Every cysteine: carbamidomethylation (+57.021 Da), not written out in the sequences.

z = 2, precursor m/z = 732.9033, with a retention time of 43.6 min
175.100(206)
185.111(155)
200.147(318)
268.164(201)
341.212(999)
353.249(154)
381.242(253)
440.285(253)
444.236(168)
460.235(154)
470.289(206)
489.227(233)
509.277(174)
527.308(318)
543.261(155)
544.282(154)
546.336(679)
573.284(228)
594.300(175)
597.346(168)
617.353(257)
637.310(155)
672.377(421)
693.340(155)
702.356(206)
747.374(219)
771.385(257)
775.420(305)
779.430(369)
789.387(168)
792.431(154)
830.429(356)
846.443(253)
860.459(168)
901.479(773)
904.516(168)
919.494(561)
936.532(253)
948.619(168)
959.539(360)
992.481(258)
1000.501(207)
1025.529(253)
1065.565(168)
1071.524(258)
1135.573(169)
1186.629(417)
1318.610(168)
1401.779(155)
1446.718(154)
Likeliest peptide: NLLVSYGTAPLGLF
Reliability: 0.99
PTMs: none
Formula: C70H109N15O19
Precursor mass error: -7.1 ppm
Cleavages seen: 8 of 13
Marked peaks:
341.212 b(3)
901.479 b(9)-H2O
546.336 y(5)
919.494 b(9)
672.377 b(6)-H2O
1186.629 b(12)
830.429 b(8)-H2O
200.147 a(2)
527.308 b(5)
775.420 y(8)
617.353 y(6)
381.242 int PLGL
440.285 b(4)
1025.529 y(10)
747.374 b(7)
268.164 int PLG

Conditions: This one is from Klebsiella pneumoniae subsp. pneumoniae KP5-1. Digestion: trypsin. Recorded on TripleTOF 5600.